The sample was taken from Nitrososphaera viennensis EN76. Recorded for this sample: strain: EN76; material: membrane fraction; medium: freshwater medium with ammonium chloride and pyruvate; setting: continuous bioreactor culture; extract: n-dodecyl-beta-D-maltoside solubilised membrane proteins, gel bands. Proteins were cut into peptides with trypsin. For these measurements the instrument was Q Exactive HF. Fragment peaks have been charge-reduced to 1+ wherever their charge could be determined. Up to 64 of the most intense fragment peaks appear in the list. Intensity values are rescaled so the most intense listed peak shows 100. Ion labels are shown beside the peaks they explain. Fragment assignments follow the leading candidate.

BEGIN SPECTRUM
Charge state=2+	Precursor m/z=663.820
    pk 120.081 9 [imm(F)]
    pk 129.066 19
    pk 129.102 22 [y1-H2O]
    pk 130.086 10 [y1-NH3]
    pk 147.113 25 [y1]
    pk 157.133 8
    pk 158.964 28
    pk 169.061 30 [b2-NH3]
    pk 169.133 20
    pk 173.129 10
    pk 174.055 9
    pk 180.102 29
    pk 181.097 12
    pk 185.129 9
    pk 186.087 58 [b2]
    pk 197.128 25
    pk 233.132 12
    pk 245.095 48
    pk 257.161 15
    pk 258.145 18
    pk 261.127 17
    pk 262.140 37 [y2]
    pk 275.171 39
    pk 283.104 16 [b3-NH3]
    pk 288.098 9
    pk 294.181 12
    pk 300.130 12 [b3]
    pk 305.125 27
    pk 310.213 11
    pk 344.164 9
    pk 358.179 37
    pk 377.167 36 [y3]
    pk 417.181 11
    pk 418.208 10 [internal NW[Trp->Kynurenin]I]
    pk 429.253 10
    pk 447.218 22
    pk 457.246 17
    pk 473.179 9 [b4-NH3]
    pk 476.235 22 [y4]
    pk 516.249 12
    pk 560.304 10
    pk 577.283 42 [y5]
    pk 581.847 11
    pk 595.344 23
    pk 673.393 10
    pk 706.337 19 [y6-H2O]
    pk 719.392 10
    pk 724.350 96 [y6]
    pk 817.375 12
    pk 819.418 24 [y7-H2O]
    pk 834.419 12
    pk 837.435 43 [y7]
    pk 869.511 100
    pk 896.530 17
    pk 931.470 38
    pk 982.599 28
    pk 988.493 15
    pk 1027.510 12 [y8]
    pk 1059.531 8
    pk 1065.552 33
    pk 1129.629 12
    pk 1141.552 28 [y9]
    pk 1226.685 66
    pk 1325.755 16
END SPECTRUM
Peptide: GQNW[Trp->Kynurenin]IFTVDDK
Posterior probability: 90%
Alternatives: none found
PTMs: oxidation to kynurenine on W4
Formula: C59H87N15O20
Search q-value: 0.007
Protein's organism: Nitrososphaera viennensis
Order not fixed by the main ion series: G1-Q2